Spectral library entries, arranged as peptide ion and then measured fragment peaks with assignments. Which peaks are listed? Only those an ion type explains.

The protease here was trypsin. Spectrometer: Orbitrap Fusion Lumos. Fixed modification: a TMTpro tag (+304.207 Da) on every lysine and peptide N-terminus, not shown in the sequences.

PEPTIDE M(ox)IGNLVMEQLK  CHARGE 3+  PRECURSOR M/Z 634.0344
```text
240.097/6 [int. EQ-H2O]
258.109/5 [int. EQ]
261.091/9 [int. ME]
305.214/10 [tag ion]
451.319/100 [y1]
452.251/16 [b1]
564.403/38 [y2]
565.335/8 [b2]
622.354/16 [b3]
672.398/11 [b4-CH4SO]
675.438/13 [y3-NH3]
692.461/13 [y3]
736.396/64 [b4]
785.482/9 [b5-CH4SO]
821.498/13 [y4]
849.481/44 [b5]
884.550/10 [b6-CH4SO]
948.545/25 [b6]
952.547/16 [y5]
```
Probability: 0.99

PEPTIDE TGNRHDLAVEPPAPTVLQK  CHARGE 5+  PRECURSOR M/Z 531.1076
```text
266.149/15 [int. PPA]
329.176/10 [b6³⁺]
366.870/9 [b7³⁺]
390.549/8 [b8³⁺]
451.319/59 [y1]
466.586/7 [b10³⁺]
493.259/49 [b6²⁺]
495.318/7 [y6²⁺]
498.933/19 [b11³⁺]
549.801/40 [b7²⁺]
562.350/19 [y2-NH3]
563.314/11 [int. PPAPTV]
579.376/45 [y2]
585.319/100 [b8²⁺]
627.889/24 [y9²⁺]
634.852/55 [b9²⁺]
692.459/18 [y3]
699.374/82 [b10²⁺]
747.901/20 [b11²⁺]
796.424/7 [b12²⁺]
831.945/28 [b13²⁺]
1397.743/8 [b10]
```
Probability: 0.99

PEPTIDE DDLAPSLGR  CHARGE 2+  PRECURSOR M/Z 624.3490
```text
175.119/18 [y1]
305.214/7 [tag ion]
420.240/11 [b1]
512.281/24 [y5-NH3]
529.308/27 [y5]
535.267/34 [b2]
600.345/13 [y6]
615.344/12 [prec-H2O²⁺]
648.351/23 [b3]
713.428/100 [y7]
719.388/59 [b4]
828.455/63 [y8]
885.462/6 [b6-H2O]
903.474/10 [b6]
```
Probability: 0.99

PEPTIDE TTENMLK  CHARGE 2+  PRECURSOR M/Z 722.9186
```text
305.214/28 [tag ion]
406.262/41 [b1]
451.320/100 [y1]
507.309/9 [b2]
564.403/36 [y2]
608.359/10 [a3]
636.351/35 [b3]
695.443/19 [y3]
713.911/20 [prec-H2O²⁺]
750.395/57 [b4]
809.492/26 [y4]
853.441/23 [a5]
881.434/75 [b5]
938.528/12 [y5]
966.522/8 [a6]
994.516/62 [b6]
1039.579/28 [y6]
```
Probability: 0.99

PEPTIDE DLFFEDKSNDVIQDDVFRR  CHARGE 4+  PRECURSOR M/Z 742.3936
```text
120.080/48 [immonium F]
175.118/61 [y1]
289.181/100 [y4²⁺]
346.694/92 [y5²⁺]
420.242/42 [b1]
468.237/20 [y7²⁺]
524.777/25 [y8²⁺]
533.324/48 [b2]
574.314/76 [y9²⁺]
577.357/28 [y4]
680.392/61 [b3]
692.382/30 [y5]
738.138/22 [prec-NH3⁴⁺]
738.383/22 [prec-NH3⁴⁺ iso1]
827.461/28 [b4]
910.471/55 [b10²⁺]
910.969/85 [b10²⁺ iso1]
1031.527/26 [y8-NH3]
1071.531/28 [b6]
1072.533/29 [b6 iso1]
```
Probability: 0.99